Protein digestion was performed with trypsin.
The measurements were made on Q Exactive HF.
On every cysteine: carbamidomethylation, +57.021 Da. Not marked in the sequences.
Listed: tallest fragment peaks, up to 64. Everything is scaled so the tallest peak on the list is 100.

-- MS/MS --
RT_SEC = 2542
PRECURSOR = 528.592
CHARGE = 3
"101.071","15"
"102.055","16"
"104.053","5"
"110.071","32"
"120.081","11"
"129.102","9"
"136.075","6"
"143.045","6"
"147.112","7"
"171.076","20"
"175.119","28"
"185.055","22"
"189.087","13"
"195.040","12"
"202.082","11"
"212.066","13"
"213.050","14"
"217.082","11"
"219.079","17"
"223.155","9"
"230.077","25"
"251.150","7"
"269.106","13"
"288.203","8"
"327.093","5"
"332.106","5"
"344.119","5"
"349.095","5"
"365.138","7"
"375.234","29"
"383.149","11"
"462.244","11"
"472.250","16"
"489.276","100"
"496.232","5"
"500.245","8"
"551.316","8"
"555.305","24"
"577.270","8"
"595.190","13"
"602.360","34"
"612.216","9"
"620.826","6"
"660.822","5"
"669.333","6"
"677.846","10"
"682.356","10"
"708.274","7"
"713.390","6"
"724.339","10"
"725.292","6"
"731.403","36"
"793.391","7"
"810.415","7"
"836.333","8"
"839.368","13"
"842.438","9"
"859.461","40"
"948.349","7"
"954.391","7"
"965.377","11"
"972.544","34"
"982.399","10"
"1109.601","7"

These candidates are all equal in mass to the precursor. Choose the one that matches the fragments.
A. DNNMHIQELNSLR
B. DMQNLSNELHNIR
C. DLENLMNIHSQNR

Choice A, DNNMHIQELNSLR. b and y ions matched in the spectrum: 16 for A, 2 for B and 2 for C.

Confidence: confident
Annotation:
175.119: y1
288.203: y2
375.234: y3
489.276: y4
602.360: y5
731.403: y6
859.461: y7
972.544: y8
1109.601: y9
555.305: y9 2+
620.826: y10 2+
677.846: y11 2+
230.077: b2
344.119: b3
612.216: b5
982.399: b8
472.250: y4-NH3
713.390: y6-H2O
842.438: y7-NH3
669.333: y11-NH3 2+
212.066: b2-H2O
213.050: b2-NH3
327.093: b3-NH3
595.190: b5-NH3
708.274: b6-NH3
836.333: b7-NH3
965.377: b8-NH3
202.082: a2
223.155: internal HI-CO
251.150: internal HI
269.106: internal MH
383.149: internal NMH
496.232: internal NMHI
101.071: imm Q
102.055: imm E
104.053: imm M
110.071: imm H